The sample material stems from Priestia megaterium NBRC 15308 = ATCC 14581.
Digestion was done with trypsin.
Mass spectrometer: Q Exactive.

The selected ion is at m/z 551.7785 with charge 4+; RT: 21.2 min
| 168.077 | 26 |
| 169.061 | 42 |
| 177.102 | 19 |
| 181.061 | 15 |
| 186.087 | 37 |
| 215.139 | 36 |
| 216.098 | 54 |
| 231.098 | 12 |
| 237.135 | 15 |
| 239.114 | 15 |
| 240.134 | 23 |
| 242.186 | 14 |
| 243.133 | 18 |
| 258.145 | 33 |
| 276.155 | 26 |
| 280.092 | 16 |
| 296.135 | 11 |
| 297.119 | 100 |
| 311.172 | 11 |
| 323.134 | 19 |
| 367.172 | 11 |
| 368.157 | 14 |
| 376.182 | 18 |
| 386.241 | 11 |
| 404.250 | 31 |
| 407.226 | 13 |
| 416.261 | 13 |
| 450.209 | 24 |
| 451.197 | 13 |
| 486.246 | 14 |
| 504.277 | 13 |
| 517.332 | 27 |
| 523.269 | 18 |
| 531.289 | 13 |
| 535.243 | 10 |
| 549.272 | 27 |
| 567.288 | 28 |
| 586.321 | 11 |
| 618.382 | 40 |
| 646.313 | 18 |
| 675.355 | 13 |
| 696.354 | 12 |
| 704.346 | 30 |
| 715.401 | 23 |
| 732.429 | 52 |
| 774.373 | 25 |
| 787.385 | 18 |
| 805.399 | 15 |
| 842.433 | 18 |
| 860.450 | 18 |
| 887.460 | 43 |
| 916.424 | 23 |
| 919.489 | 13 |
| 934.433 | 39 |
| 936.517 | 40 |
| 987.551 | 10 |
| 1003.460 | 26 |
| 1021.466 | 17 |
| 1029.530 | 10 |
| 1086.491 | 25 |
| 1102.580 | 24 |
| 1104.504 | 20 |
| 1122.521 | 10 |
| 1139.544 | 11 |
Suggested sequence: QGQATVHTESTQGFNTLKEK, very likely, 90%
Modifications: none
Formula: C93H150N28O34
Theoretical neutral mass: 2203.0869 Da
Backbone bonds with an ion: 7 of 19
Protein: General stress protein 13 (yugI, A0A0B6ANP4)
Organism: Priestia megaterium
Neutral mass: 2203.085 Da
Order not shown by the fragments: Q1-G2, Q3-Q12, G13-F14, E19-K20
Interpreted peaks:
  168.077 b2-H2O+
  169.061 b2-NH3+
  186.087 b2+
  215.139 internal TL
  231.098 internal TE
  237.135 internal VH
  239.114 internal HT
  242.186 internal LK
  258.145 y2-H2O+
  276.155 y2+
  296.135 b3-H2O+
  297.119 b3-NH3+
  367.172 b4-H2O+
  368.157 b4-NH3+
  386.241 y3-H2O+
  404.250 y3+
  517.332 y4+
  567.288 b6-H2O+
  618.382 y5+
  704.346 b7-H2O+
  715.401 y6-NH3+
  732.429 y6+
  805.399 b8-H2O+
  919.489 y8-NH3+
  934.433 b9-H2O+
  936.517 y8+
  1021.466 b10-H2O+
  1122.521 b11-H2O+
Looks chimeric with: SQIQDDQLR [z=2] - b2+ 216.098, y3+ 416.261, y4+ 531.289, y5+ 646.313, y6+ 774.373, y7+ 887.460